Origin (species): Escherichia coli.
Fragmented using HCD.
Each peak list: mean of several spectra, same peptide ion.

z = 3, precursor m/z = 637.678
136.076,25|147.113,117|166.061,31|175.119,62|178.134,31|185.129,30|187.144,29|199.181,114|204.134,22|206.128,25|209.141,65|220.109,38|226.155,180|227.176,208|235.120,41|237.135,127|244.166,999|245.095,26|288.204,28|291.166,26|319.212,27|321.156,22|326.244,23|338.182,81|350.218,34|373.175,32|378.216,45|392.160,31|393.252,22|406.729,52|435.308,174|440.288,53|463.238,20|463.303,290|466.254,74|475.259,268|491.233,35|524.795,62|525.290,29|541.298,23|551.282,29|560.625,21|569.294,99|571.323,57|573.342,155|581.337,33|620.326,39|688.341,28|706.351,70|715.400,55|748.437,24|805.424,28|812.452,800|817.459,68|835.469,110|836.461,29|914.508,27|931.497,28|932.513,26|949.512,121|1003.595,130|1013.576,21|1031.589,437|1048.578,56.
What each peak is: 147.11: y1+; 204.13: y2+; 291.17: y3+; 620.33: y6+; 569.29: b5-NH3+; 187.14: a2+
Top hit: LTQDKIVLENHTDISGK
Match confidence: high
Modified residues: none | Matched intensity: 5% | Bonds covered: 4 of 16 | From protein: Magnesium-transporting ATPase, P-type 1 (mgtA, P0ABB8) | Position in protein: 378-394 | Stretches of unproven order: L1-H11, T12-I14